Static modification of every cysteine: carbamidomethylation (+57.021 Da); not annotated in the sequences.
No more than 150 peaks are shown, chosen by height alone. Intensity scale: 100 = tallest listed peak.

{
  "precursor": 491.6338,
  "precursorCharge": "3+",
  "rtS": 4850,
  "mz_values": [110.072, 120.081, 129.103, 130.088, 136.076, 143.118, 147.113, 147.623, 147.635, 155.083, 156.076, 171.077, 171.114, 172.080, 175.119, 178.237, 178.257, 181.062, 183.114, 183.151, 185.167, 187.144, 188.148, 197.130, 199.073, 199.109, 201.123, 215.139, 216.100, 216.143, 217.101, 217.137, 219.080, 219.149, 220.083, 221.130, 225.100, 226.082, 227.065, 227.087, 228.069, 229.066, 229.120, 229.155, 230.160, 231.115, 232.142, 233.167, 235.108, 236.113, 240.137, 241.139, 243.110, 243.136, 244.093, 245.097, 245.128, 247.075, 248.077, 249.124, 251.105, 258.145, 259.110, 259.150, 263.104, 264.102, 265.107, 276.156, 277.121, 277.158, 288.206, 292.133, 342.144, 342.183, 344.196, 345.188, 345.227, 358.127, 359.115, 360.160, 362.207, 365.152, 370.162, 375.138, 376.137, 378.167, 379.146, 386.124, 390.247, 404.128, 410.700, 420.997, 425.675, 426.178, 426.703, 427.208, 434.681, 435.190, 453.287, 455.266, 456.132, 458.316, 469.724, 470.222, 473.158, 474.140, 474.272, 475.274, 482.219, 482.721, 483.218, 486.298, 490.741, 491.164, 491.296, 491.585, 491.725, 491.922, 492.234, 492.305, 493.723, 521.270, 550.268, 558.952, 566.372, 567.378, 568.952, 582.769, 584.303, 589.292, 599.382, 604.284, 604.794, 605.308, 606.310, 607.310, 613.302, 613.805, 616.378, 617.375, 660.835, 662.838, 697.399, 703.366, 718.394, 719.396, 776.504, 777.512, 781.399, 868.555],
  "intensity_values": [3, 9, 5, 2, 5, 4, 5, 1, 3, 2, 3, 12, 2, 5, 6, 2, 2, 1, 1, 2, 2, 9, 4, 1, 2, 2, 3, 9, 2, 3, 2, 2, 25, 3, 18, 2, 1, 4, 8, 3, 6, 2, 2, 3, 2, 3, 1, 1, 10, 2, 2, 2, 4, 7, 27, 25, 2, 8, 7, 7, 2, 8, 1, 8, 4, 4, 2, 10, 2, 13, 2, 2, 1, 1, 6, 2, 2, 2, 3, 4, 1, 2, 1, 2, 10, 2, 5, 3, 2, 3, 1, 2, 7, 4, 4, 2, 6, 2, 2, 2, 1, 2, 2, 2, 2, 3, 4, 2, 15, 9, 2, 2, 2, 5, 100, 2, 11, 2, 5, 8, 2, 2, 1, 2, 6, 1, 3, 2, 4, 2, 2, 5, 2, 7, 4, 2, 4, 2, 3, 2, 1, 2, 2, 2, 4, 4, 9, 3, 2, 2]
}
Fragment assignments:
* 156.076 = y(1) +H
* 243.110 = y(2) +S
* 342.183 = y(3) +V
* 455.266 = y(4) +I
* 584.303 = y(5) +E
* 697.399 = y(6) +I
* 453.287 = b(4)
* 566.372 = b(5) +L
* 776.504 = b(7) +PL
* 225.100 = y(2)-H2O
* 110.072 = immonium H
* 567.378 = b(5) isotope
* 777.512 = b(7) isotope
Candidate: KPQVLPLIEIVSH (confidence 0.70)

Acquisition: Origin (species): Moorella thermoacetica ATCC 39073. Sample details: strain: ATCC 39073. Proteins were subjected to digestion with trypsin. Peptides were fragmented with HCD and the spectra were recorded on Orbitrap Fusion Lumos.